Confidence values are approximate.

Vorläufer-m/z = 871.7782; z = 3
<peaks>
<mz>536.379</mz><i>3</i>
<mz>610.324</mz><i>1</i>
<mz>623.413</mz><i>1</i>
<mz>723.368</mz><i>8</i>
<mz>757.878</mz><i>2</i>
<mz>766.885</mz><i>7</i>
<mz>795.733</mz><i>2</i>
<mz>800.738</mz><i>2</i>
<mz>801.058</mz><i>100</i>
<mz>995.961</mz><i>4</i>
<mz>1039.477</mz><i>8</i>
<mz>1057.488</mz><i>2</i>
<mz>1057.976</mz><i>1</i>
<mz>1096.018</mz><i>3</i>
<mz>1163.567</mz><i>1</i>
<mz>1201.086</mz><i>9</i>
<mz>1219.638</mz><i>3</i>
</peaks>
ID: LVPLLSPGDILVDGGN[+0.9840]SFYHDDIR, 40%
Fragment assignments: 536.379 (b(5)), 623.413 (b(6)), 801.058 (y(22)^3+), 995.961 (y(18)^2+), 1039.477 (y(19)^2+), 1096.018 (y(20)^2+), 1163.567 (b(22)^2+), 1201.086 (y(22)^2+)

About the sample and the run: Proteins were digested with trypsin. MS/MS on LTQ Orbitrap Velos, fragmentation by CID.